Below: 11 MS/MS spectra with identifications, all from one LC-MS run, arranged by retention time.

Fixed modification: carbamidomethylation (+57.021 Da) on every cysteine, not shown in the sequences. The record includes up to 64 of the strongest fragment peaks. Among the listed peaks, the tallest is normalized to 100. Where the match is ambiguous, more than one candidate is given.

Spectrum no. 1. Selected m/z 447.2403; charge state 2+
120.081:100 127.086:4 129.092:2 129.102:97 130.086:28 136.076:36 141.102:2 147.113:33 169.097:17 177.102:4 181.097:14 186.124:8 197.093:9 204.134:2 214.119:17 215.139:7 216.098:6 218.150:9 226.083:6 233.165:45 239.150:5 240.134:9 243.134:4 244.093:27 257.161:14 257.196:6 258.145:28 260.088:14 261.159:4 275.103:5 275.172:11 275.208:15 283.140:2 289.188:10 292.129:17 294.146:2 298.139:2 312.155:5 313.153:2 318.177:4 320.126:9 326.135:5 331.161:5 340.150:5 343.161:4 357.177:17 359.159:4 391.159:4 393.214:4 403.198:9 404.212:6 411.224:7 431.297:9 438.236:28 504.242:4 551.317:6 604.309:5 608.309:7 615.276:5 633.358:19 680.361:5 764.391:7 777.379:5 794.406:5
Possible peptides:
- VNEIYQK: 99%
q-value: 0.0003
Observed mass: 892.466 Da
Identified fragments:
120.081 100 n/a
127.086 4 n/a
129.092 2 n/a
129.102 97 y1-H2O
130.086 28 y1-NH3
136.076 36 imm Y
141.102 2 n/a
147.113 33 y1
169.097 17 n/a
177.102 4 n/a
181.097 14 n/a
186.124 8 a2
197.093 9 b2-NH3
204.134 2 n/a
214.119 17 b2
215.139 7 n/a
216.098 6 n/a
218.150 9 n/a
226.083 6 n/a
233.165 45 n/a
239.150 5 n/a
240.134 9 n/a
243.134 4 n/a
244.093 27 n/a
257.161 14 y2-H2O
257.196 6 n/a
258.145 28 y2-NH3
260.088 14 n/a
261.159 4 n/a
275.103 5 n/a
275.172 11 y2
275.208 15 n/a
283.140 2 n/a
289.188 10 n/a
292.129 17 n/a
294.146 2 n/a
298.139 2 n/a
312.155 5 n/a
313.153 2 n/a
318.177 4 n/a
320.126 9 n/a
326.135 5 b3-NH3
331.161 5 n/a
340.150 5 n/a
343.161 4 b3
357.177 17 int. NEI
359.159 4 n/a
391.159 4 n/a
393.214 4 n/a
403.198 9 n/a
404.212 6 n/a
411.224 7 n/a
431.297 9 n/a
438.236 28 y3
504.242 4 n/a
551.317 6 y4
604.309 5 n/a
608.309 7 n/a
615.276 5 n/a
633.358 19 n/a
680.361 5 y5
764.391 7 n/a
777.379 5 y6-NH3
794.406 5 y6

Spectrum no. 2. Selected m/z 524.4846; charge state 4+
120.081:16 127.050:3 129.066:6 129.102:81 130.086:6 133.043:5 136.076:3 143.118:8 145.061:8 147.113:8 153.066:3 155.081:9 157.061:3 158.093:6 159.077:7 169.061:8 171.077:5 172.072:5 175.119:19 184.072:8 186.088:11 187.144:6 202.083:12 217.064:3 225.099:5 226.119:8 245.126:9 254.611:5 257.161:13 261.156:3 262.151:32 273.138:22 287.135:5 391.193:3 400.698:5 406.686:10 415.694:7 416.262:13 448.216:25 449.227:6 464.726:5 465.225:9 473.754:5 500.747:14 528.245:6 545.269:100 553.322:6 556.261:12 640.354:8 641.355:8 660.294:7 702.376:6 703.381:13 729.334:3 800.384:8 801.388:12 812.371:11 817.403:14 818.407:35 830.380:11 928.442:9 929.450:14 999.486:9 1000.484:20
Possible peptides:
- KGSHDFGTIGSGGSM(ox)DPGESR: 90%
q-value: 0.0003
Observed mass: 2093.909 Da
Identified fragments:
120.081 16 imm F
127.050 3 int. GS-H2O
129.066 6 n/a
129.102 81 n/a
130.086 6 n/a
133.043 5 n/a
136.076 3 n/a
143.118 8 n/a
145.061 8 int. GS
147.113 8 n/a
153.066 3 n/a
155.081 9 int. PG
157.061 3 n/a
158.093 6 y1-NH3
159.077 7 int. GT
169.061 8 n/a
171.077 5 n/a
172.072 5 n/a
175.119 19 y1
184.072 8 int. GSG-H2O
186.088 11 n/a
187.144 6 n/a
202.083 12 int. GSG
217.064 3 n/a
225.099 5 int. SH
226.119 8 n/a
245.126 9 y2-NH3
254.611 5 b5-NH3(2+)
257.161 13 n/a
261.156 3 n/a
262.151 32 y2
273.138 22 y5(2+)
287.135 5 n/a
391.193 3 y3
400.698 5 n/a
406.686 10 b8-H2O(2+)
415.694 7 b8(2+)
416.262 13 n/a
448.216 25 y4
449.227 6 n/a
464.726 5 n/a
465.225 9 n/a
473.754 5 n/a
500.747 14 b10(2+)
528.245 6 y5-NH3
545.269 100 y5
553.322 6 n/a
556.261 12 n/a
640.354 8 n/a
641.355 8 n/a
660.294 7 y6
702.376 6 n/a
703.381 13 n/a
729.334 3 b7
800.384 8 n/a
801.388 12 n/a
812.371 11 b8-H2O
817.403 14 n/a
818.407 35 n/a
830.380 11 b8
928.442 9 n/a
929.450 14 n/a
999.486 9 n/a
1000.484 20 b10
Probable co-eluting peptide: GGGLTGQAGACSHGIAR (3+), giving b3 172.072, y4 416.262, y5 553.322, y6 640.354, y7 800.384, y9 928.442, y10 999.486

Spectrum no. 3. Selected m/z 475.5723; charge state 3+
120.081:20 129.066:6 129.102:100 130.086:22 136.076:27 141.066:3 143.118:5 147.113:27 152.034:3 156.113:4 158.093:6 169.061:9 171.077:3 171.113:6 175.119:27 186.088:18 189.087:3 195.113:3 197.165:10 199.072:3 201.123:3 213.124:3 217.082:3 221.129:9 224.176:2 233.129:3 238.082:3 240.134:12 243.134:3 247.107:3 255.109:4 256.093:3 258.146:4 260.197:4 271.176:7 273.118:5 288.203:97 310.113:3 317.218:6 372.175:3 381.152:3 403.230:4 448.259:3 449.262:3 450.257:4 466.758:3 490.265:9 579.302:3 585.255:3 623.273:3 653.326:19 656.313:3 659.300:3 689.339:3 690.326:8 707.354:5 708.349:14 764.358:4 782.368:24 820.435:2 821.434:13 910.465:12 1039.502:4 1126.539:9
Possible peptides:
- IGQSEKEYSDLR: 99%
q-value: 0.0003
Observed mass: 1423.695 Da
Identified fragments:
120.081 20 n/a
129.066 6 n/a
129.102 100 n/a
130.086 22 n/a
136.076 27 imm Y
141.066 3 n/a
143.118 5 a2
147.113 27 n/a
152.034 3 n/a
156.113 4 n/a
158.093 6 y1-NH3
169.061 9 n/a
171.077 3 n/a
171.113 6 b2
175.119 27 y1
186.088 18 int. GQ
189.087 3 int. SE-CO
195.113 3 n/a
197.165 10 n/a
199.072 3 int. SE-H2O
201.123 3 n/a
213.124 3 n/a
217.082 3 int. SE
221.129 9 n/a
224.176 2 n/a
233.129 3 n/a
238.082 3 n/a
240.134 12 int. EK-H2O
243.134 3 n/a
247.107 3 n/a
255.109 4 int. GQS-H2O
256.093 3 n/a
258.146 4 int. EK
260.197 4 n/a
271.176 7 a3
273.118 5 int. GQS
288.203 97 y2
310.113 3 n/a
317.218 6 n/a
372.175 3 n/a
381.152 3 n/a
403.230 4 y3
448.259 3 n/a
449.262 3 n/a
450.257 4 n/a
466.758 3 n/a
490.265 9 y4
579.302 3 n/a
585.255 3 n/a
623.273 3 n/a
653.326 19 y5
656.313 3 y11(2+)
659.300 3 n/a
689.339 3 n/a
690.326 8 n/a
707.354 5 n/a
708.349 14 n/a
764.358 4 y6-H2O
782.368 24 y6
820.435 2 n/a
821.434 13 n/a
910.465 12 y7
1039.502 4 y8
1126.539 9 y9

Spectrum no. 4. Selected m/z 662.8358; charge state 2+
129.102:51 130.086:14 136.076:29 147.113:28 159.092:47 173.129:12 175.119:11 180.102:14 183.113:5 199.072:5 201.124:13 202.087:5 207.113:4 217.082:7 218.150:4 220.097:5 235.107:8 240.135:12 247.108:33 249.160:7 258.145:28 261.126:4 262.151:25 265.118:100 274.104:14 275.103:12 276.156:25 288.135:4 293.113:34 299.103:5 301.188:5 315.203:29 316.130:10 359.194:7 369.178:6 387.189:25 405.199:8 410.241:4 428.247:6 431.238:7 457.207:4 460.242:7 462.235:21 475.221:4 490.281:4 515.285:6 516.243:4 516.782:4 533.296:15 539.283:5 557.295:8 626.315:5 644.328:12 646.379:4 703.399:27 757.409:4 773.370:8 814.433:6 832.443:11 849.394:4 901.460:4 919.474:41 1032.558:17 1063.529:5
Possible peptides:
- EYLSEGLKEEK: 99%
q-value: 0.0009
Observed mass: 1323.657 Da
Identified fragments:
129.102 51 y1-H2O
130.086 14 y1-NH3
136.076 29 imm Y
147.113 28 y1
159.092 47 n/a
173.129 12 int. LS-CO
175.119 11 n/a
180.102 14 n/a
183.113 5 int. LS-H2O
199.072 5 int. SE-H2O
201.124 13 int. LS
202.087 5 n/a
207.113 4 n/a
217.082 7 int. SE
218.150 4 n/a
220.097 5 n/a
235.107 8 n/a
240.135 12 n/a
247.108 33 n/a
249.160 7 n/a
258.145 28 y2-H2O
261.126 4 n/a
262.151 25 n/a
265.118 100 a2
274.104 14 int. SEG
275.103 12 b2-H2O
276.156 25 y2
288.135 4 n/a
293.113 34 b2
299.103 5 n/a
301.188 5 n/a
315.203 29 n/a
316.130 10 n/a
359.194 7 n/a
369.178 6 n/a
387.189 25 y3-H2O
405.199 8 y3
410.241 4 n/a
428.247 6 n/a
431.238 7 n/a
457.207 4 n/a
460.242 7 y8(2+)
462.235 21 n/a
475.221 4 b4-H2O
490.281 4 n/a
515.285 6 y4-H2O
516.243 4 n/a
516.782 4 y9(2+)
533.296 15 y4
539.283 5 n/a
557.295 8 n/a
626.315 5 n/a
644.328 12 n/a
646.379 4 y5
703.399 27 y6
757.409 4 n/a
773.370 8 n/a
814.433 6 y7-H2O
832.443 11 y7
849.394 4 n/a
901.460 4 y8-H2O
919.474 41 y8
1032.558 17 y9
1063.529 5 n/a

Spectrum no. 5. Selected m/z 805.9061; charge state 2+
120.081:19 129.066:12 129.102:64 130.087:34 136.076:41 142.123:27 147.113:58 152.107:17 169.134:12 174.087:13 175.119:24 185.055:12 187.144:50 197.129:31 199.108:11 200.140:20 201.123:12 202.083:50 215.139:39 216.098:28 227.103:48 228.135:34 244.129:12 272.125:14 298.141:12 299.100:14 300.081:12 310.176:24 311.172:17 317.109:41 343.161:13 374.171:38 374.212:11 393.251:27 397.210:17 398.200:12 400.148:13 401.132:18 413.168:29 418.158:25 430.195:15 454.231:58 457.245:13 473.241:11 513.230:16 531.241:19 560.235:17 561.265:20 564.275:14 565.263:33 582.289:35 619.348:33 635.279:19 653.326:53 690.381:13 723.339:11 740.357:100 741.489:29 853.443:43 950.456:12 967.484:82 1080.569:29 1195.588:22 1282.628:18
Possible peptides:
- LTNSDINLSAQGSYK: 99%
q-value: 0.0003
Observed mass: 1609.798 Da
Identified fragments:
120.081 19 n/a
129.066 12 n/a
129.102 64 y1-H2O
130.087 34 y1-NH3
136.076 41 imm Y
142.123 27 n/a
147.113 58 y1
152.107 17 n/a
169.134 12 n/a
174.087 13 int. NS-CO
175.119 24 n/a
185.055 12 n/a
187.144 50 a2
197.129 31 b2-H2O
199.108 11 n/a
200.140 20 int. IN-CO
201.123 12 int. LS
202.083 50 int. NS
215.139 39 b2
216.098 28 int. TN
227.103 48 n/a
228.135 34 int. IN
244.129 12 n/a
272.125 14 n/a
298.141 12 n/a
299.100 14 int. NSD-H2O
300.081 12 n/a
310.176 24 y2
311.172 17 b3-H2O
317.109 41 int. NSD
343.161 13 int. DIN
374.171 38 n/a
374.212 11 n/a
393.251 27 n/a
397.210 17 y3
398.200 12 b4-H2O
400.148 13 n/a
401.132 18 n/a
413.168 29 n/a
418.158 25 int. TNSD
430.195 15 int. NSDI
454.231 58 y4
457.245 13 n/a
473.241 11 n/a
513.230 16 b5-H2O
531.241 19 b5
560.235 17 n/a
561.265 20 n/a
564.275 14 y5-H2O
565.263 33 y5-NH3
582.289 35 y5
619.348 33 n/a
635.279 19 n/a
653.326 53 y6
690.381 13 n/a
723.339 11 n/a
740.357 100 y7
741.489 29 n/a
853.443 43 y8
950.456 12 y9-NH3
967.484 82 y9
1080.569 29 y10
1195.588 22 y11
1282.628 18 y12

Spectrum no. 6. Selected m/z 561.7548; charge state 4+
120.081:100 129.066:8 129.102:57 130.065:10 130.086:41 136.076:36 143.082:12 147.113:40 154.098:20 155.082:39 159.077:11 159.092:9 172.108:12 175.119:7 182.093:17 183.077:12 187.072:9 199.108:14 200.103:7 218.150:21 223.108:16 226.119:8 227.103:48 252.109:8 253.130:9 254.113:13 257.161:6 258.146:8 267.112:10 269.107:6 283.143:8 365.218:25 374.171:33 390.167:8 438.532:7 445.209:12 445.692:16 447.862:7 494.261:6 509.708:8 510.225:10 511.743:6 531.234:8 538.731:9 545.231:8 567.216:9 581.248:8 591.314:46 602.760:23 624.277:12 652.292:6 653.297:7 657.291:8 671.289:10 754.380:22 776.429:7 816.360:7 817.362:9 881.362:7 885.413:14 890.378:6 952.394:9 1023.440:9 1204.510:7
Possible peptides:
- QAAAGENHEWQHMYPEFAK: 99%
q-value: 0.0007
Observed mass: 2242.990 Da
Identified fragments:
120.081 100 imm F
129.066 8 int. AG
129.102 57 y1-H2O
130.065 10 n/a
130.086 41 y1-NH3
136.076 36 imm Y
143.082 12 int. AA
147.113 40 y1
154.098 20 n/a
155.082 39 n/a
159.077 11 int. GE-CO
159.092 9 imm W
172.108 12 a2
175.119 7 n/a
182.093 17 b2-H2O
183.077 12 b2-NH3
187.072 9 int. GE
199.108 14 int. PE-CO
200.103 7 b2
218.150 21 y2
223.108 16 n/a
226.119 8 n/a
227.103 48 int. PE
252.109 8 int. NH
253.130 9 b3-H2O
254.113 13 b3-NH3
257.161 6 n/a
258.146 8 n/a
267.112 10 n/a
269.107 6 int. HM
283.143 8 n/a
365.218 25 y3
374.171 33 int. PEF
390.167 8 int. YPE
438.532 7 n/a
445.209 12 int. PEFA
445.692 16 b9-H2O(2+)
447.862 7 n/a
494.261 6 y4
509.708 8 n/a
510.225 10 n/a
511.743 6 y8(2+)
531.234 8 n/a
538.731 9 b10-H2O(2+)
545.231 8 n/a
567.216 9 n/a
581.248 8 int. HEWQ
591.314 46 y5
602.760 23 b11-H2O(2+)
624.277 12 b7-H2O
652.292 6 n/a
653.297 7 n/a
657.291 8 n/a
671.289 10 b12-H2O(2+)
754.380 22 y6
776.429 7 n/a
816.360 7 n/a
817.362 9 n/a
881.362 7 n/a
885.413 14 y7
890.378 6 b9-H2O
952.394 9 n/a
1023.440 9 n/a
1204.510 7 b11-H2O

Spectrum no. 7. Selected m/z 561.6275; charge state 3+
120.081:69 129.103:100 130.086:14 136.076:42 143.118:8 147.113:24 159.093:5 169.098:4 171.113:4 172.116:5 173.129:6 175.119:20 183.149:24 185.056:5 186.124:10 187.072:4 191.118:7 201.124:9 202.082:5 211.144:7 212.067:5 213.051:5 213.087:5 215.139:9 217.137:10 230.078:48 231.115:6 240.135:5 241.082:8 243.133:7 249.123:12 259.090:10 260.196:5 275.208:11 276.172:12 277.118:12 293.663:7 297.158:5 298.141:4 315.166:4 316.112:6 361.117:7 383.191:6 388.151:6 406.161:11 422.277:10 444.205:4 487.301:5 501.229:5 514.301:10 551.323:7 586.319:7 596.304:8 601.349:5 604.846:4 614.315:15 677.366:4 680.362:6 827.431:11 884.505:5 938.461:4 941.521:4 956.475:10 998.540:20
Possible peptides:
- GKEEGIIEFEEFKK: 99%
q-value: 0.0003
Observed mass: 1681.861 Da
Identified fragments:
120.081 69 imm F
129.103 100 y1-H2O
130.086 14 y1-NH3
136.076 42 n/a
143.118 8 n/a
147.113 24 y1
159.093 5 n/a
169.098 4 b2-NH3
171.113 4 n/a
172.116 5 n/a
173.129 6 n/a
175.119 20 n/a
183.149 24 n/a
185.056 5 n/a
186.124 10 b2
187.072 4 n/a
191.118 7 n/a
201.124 9 n/a
202.082 5 n/a
211.144 7 n/a
212.067 5 n/a
213.051 5 n/a
213.087 5 n/a
215.139 9 n/a
217.137 10 n/a
230.078 48 n/a
231.115 6 n/a
240.135 5 n/a
241.082 8 n/a
243.133 7 n/a
249.123 12 n/a
259.090 10 n/a
260.196 5 n/a
275.208 11 y2
276.172 12 n/a
277.118 12 n/a
293.663 7 n/a
297.158 5 b3-H2O
298.141 4 b3-NH3
315.166 4 b3
316.112 6 int. EEG
361.117 7 n/a
383.191 6 n/a
388.151 6 int. EFE-H2O
406.161 11 int. EFE
422.277 10 y3
444.205 4 b4
487.301 5 n/a
501.229 5 b5
514.301 10 n/a
551.323 7 y4
586.319 7 a6
596.304 8 b6-H2O
601.349 5 n/a
604.846 4 n/a
614.315 15 b6
677.366 4 n/a
680.362 6 y5
827.431 11 y6
884.505 5 n/a
938.461 4 y7-H2O
941.521 4 n/a
956.475 10 y7
998.540 20 n/a

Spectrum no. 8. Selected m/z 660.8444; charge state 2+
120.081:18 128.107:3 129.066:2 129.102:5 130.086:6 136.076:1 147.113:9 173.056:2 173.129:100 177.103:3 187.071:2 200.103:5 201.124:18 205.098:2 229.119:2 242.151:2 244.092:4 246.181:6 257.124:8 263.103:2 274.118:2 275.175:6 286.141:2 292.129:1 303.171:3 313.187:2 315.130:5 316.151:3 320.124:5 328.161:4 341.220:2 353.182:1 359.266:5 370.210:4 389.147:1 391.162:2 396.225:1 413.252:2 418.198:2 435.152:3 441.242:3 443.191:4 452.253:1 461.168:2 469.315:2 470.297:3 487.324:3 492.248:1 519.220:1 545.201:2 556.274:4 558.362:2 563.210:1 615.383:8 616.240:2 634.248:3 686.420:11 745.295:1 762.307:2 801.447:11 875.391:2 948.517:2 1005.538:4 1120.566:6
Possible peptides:
- SLDGFDAGAQLVK: 99%
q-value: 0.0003
Observed mass: 1319.674 Da
Identified fragments:
120.081 18 imm F
128.107 3 n/a
129.066 2 int. AG
129.102 5 y1-H2O
130.086 6 y1-NH3
136.076 1 n/a
147.113 9 y1
173.056 2 int. DG
173.129 100 a2
177.103 3 int. GF-CO
187.071 2 int. DA
200.103 5 int. AQ
201.124 18 b2
205.098 2 int. GF
229.119 2 int. LD
242.151 2 int. QL
244.092 4 int. DAG
246.181 6 y2
257.124 8 int. GAQ
263.103 2 int. FD
274.118 2 n/a
275.175 6 n/a
286.141 2 int. LDG
292.129 1 n/a
303.171 3 n/a
313.187 2 int. AQL
315.130 5 int. DAGA
316.151 3 b3
320.124 5 int. DGF
328.161 4 int. AGAQ
341.220 2 int. QLV
353.182 1 n/a
359.266 5 y3
370.210 4 int. GAQL
389.147 1 n/a
391.162 2 int. GFDA
396.225 1 n/a
413.252 2 n/a
418.198 2 n/a
435.152 3 int. DGFD
441.242 3 n/a
443.191 4 n/a
452.253 1 n/a
461.168 2 n/a
469.315 2 y4-H2O
470.297 3 y4-NH3
487.324 3 y4
492.248 1 n/a
519.220 1 n/a
545.201 2 n/a
556.274 4 n/a
558.362 2 y5
563.210 1 n/a
615.383 8 y6
616.240 2 n/a
634.248 3 n/a
686.420 11 y7
745.295 1 n/a
762.307 2 n/a
801.447 11 y8
875.391 2 n/a
948.517 2 y9
1005.538 4 y10
1120.566 6 y11

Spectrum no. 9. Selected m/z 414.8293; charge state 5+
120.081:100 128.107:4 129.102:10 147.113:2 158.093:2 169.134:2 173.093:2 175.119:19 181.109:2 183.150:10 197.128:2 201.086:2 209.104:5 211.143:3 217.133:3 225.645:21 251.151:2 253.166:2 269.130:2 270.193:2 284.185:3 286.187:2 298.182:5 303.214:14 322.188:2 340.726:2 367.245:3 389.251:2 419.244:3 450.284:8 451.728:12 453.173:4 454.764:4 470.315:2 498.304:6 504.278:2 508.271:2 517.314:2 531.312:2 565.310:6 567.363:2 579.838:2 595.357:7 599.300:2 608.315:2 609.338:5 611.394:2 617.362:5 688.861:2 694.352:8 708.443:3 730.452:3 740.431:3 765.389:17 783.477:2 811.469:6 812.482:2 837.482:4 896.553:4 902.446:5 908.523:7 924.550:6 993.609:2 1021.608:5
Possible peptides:
- FPLRVELEALHAEDFKR: 99%
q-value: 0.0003
Observed mass: 2069.110 Da
Identified fragments:
120.081 100 imm F
128.107 4 n/a
129.102 10 n/a
147.113 2 n/a
158.093 2 y1-NH3
169.134 2 n/a
173.093 2 int. EA-CO
175.119 19 y1
181.109 2 int. HA-CO
183.150 10 int. PL-CO
197.128 2 n/a
201.086 2 int. EA
209.104 5 int. HA
211.143 3 int. PL
217.133 3 a2
225.645 21 y3(2+)
251.151 2 int. LH
253.166 2 n/a
269.130 2 n/a
270.193 2 int. LR
284.185 3 n/a
286.187 2 y2-NH3
298.182 5 n/a
303.214 14 y2
322.188 2 int. ALH
340.726 2 n/a
367.245 3 int. PLR
389.251 2 n/a
419.244 3 n/a
450.284 8 y3
451.728 12 y7(2+)
453.173 4 int. HAED
454.764 4 n/a
470.315 2 n/a
498.304 6 int. LRVE
504.278 2 n/a
508.271 2 y8(2+)
517.314 2 n/a
531.312 2 n/a
565.310 6 y4
567.363 2 n/a
579.838 2 n/a
595.357 7 int. PLRVE
599.300 2 y10-H2O(2+)
608.315 2 y10(2+)
609.338 5 y15(3+)
611.394 2 n/a
617.362 5 n/a
688.861 2 n/a
694.352 8 y5
708.443 3 int. PLRVEL
730.452 3 n/a
740.431 3 n/a
765.389 17 y6
783.477 2 n/a
811.469 6 n/a
812.482 2 n/a
837.482 4 n/a
896.553 4 n/a
902.446 5 y7
908.523 7 n/a
924.550 6 n/a
993.609 2 n/a
1021.608 5 n/a

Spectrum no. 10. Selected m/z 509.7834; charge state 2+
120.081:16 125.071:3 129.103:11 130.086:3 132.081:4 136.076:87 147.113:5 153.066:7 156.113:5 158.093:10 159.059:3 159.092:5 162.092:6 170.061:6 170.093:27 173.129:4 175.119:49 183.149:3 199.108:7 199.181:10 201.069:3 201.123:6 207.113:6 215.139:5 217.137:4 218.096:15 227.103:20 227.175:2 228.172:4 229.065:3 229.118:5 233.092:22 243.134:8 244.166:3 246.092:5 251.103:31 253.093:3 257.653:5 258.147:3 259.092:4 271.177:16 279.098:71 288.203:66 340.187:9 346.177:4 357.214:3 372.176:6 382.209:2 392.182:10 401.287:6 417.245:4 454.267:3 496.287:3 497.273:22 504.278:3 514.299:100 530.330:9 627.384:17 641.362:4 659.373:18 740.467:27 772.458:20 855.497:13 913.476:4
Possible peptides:
- YDLIPELR: 99%
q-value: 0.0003
Observed mass: 1017.552 Da
Identified fragments:
120.081 16 n/a
125.071 3 n/a
129.103 11 n/a
130.086 3 n/a
132.081 4 n/a
136.076 87 imm Y
147.113 5 n/a
153.066 7 n/a
156.113 5 n/a
158.093 10 y1-NH3
159.059 3 n/a
159.092 5 n/a
162.092 6 n/a
170.061 6 n/a
170.093 27 n/a
173.129 4 n/a
175.119 49 y1
183.149 3 n/a
199.108 7 int. PE-CO
199.181 10 int. LI-CO
201.069 3 n/a
201.123 6 int. DL-CO
207.113 6 n/a
215.139 5 int. EL-CO
217.137 4 n/a
218.096 15 n/a
227.103 20 int. PE
227.175 2 int. LI
228.172 4 n/a
229.065 3 n/a
229.118 5 int. DL
233.092 22 n/a
243.134 8 int. EL
244.166 3 n/a
246.092 5 n/a
251.103 31 a2
253.093 3 n/a
257.653 5 y4(2+)
258.147 3 n/a
259.092 4 n/a
271.177 16 y2-NH3
279.098 71 b2
288.203 66 y2
340.187 9 int. IPE
346.177 4 n/a
357.214 3 n/a
372.176 6 n/a
382.209 2 n/a
392.182 10 b3
401.287 6 n/a
417.245 4 y3
454.267 3 n/a
496.287 3 y4-H2O
497.273 22 y4-NH3
504.278 3 n/a
514.299 100 y4
530.330 9 n/a
627.384 17 y5
641.362 4 n/a
659.373 18 n/a
740.467 27 y6
772.458 20 n/a
855.497 13 y7
913.476 4 n/a

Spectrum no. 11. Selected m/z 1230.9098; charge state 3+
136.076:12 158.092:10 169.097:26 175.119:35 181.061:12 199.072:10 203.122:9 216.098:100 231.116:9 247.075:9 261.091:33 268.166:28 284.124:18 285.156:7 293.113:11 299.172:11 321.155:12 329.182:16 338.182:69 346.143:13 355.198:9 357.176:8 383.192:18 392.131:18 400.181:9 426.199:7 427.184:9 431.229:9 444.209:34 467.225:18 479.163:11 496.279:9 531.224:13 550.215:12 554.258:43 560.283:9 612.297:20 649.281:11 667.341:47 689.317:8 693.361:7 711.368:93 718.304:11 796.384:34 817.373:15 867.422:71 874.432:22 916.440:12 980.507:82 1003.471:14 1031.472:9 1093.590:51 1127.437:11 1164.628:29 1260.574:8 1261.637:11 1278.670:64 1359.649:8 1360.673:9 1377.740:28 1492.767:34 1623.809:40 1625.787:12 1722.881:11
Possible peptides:
- SQIDPAVYEEQVSMMEMVMDVNAIIAEISEYR: 99%
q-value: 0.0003
Observed mass: 3689.708 Da
Identified fragments:
136.076 12 imm Y
158.092 10 y1-NH3
169.097 26 int. PA
175.119 35 y1
181.061 12 n/a
199.072 10 b2-NH3
203.122 9 int. MV-CO
216.098 100 b2
231.116 9 int. MV
247.075 9 int. MD
261.091 33 int. ME
268.166 28 int. PAV
284.124 18 int. DPA
285.156 7 int. VNA
293.113 11 int. YE
299.172 11 int. NAI
321.155 12 y2-NH3
329.182 16 b3
338.182 69 y2
346.143 13 int. VMD
355.198 9 n/a
357.176 8 int. QID
383.192 18 int. DPAV
392.131 18 int. MME
400.181 9 int. DVNA
426.199 7 b4-H2O
427.184 9 b4-NH3
431.229 9 int. PAVY
444.209 34 b4
467.225 18 y3
479.163 11 int. SMME
496.279 9 n/a
531.224 13 n/a
550.215 12 int. YEEQ
554.258 43 y4
560.283 9 n/a
612.297 20 b6
649.281 11 n/a
667.341 47 y5
689.317 8 int. PAVYEE
693.361 7 b7-H2O
711.368 93 b7
718.304 11 n/a
796.384 34 y6
817.373 15 n/a
867.422 71 y7
874.432 22 b8
916.440 12 n/a
980.507 82 y8
1003.471 14 b9
1031.472 9 n/a
1093.590 51 y9
1127.437 11 n/a
1164.628 29 y10
1260.574 8 b11
1261.637 11 y11-NH3
1278.670 64 y11
1359.649 8 b12
1360.673 9 n/a
1377.740 28 y12
1492.767 34 y13
1623.809 40 y14
1625.787 12 n/a
1722.881 11 y15

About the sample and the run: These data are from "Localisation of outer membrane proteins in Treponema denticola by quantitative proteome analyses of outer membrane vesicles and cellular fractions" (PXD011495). Species: Treponema denticola ATCC 35405. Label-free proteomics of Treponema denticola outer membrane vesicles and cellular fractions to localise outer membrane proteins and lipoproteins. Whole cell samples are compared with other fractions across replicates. The sample: strain: ATCC 35405. enzyme=trypsin. Acquired on Q Exactive with HCD.